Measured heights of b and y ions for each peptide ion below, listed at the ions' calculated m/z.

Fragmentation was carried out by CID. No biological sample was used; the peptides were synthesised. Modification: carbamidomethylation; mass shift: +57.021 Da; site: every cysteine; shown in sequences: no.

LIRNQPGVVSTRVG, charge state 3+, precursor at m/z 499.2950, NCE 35
166.108 1 y3^2
175.108 2 y2
192.142 1 b3^2
216.632 1 y4^2
227.175 2 b2
249.163 1 b4^2
260.148 1 y5^2
309.682 20 y6^2
313.193 3 b5^2
331.209 5 y3
359.216 3 y7^2
361.719 3 b6^2
383.277 8 b3
390.230 17 b7^2
432.257 26 y4
436.253 26 y9^2
439.764 100 b8^2
489.298 42 b9^2
497.319 1 b4
519.289 84 y5
532.814 9 b10^2
557.304 1 y11^2
583.338 4 b11^2
618.357 98 y6
625.378 15 b5
635.355 13 y12^2
661.389 18 b12^2
691.897 1 y13^2
717.425 10 y7
722.431 1 b6
774.447 4 y8
779.452 7 b7
871.500 2 y9
878.521 17 b8
977.589 1 b9

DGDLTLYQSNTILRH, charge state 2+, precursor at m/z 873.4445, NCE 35
288.083 8 b3
312.178 10 y2
401.167 6 b4
425.262 15 y3
502.214 9 b5
538.346 10 y4
566.299 6 y9^2
615.298 10 b6
622.841 12 y10^2
639.394 12 y5
673.365 27 y11^2
729.907 55 y12^2
753.437 18 y6
778.362 16 b7
787.420 10 y13^2
795.910 4 b14^2
815.931 72 y14^2
840.469 58 y7
906.420 5 b8
968.527 69 y8
993.452 3 b9
1107.495 2 b10
1131.591 100 y9
1208.543 5 b11
1244.675 32 y10
1321.627 3 b12
1345.722 14 y11
1434.711 2 b13
1458.806 1 y12
1573.833 2 y13
1590.812 32 b14

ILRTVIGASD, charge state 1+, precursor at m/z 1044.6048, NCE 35
349.135 1 y4
383.277 12 b3
462.219 4 y5
484.324 10 b4
561.288 1 y6
583.393 15 b5
662.336 3 y7
696.477 21 b6
753.498 13 b7
818.437 23 y8
824.535 23 b8
911.567 100 b9
931.521 11 y9

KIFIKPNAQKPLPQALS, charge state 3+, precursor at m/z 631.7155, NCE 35
195.131 1 b3^2
219.134 3 y2
242.186 3 b2
290.171 1 y3
364.247 1 b6^2
389.255 2 b3
418.230 1 y4
421.268 1 b7^2
427.261 1 y8^2
491.290 1 y9^2
502.339 7 b4
515.282 8 y5
520.816 6 b9^2
526.809 10 y10^2
583.830 1 y11^2
689.932 16 b12^2
696.404 4 y13^2
725.419 6 y7
727.487 1 b6
738.458 2 b13^2
752.946 6 y14^2
802.488 17 b14^2
826.480 66 y15^2
838.006 38 b15^2
841.529 1 b7
853.514 2 y8
883.022 100 y16^2
894.548 9 b16^2
912.567 2 b8
981.573 1 y9
1040.625 1 b9
1052.610 1 y10
1166.653 1 y11
1168.720 1 b10
1263.706 3 y12
1265.773 1 b11
1378.857 1 b12

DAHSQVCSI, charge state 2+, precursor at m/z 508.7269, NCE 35
187.071 1 b2
219.134 42 y2
270.114 5 b5^2
319.648 1 b6^2
324.130 2 b3
379.165 54 y3
399.664 42 b7^2
411.162 2 b4
415.695 27 y7^2
443.180 100 b8^2
451.213 6 y8^2
539.221 10 b5
606.292 1 y5
638.289 69 b6
693.324 2 y6
798.320 86 b7
830.383 2 y7
885.352 33 b8
901.420 1 y8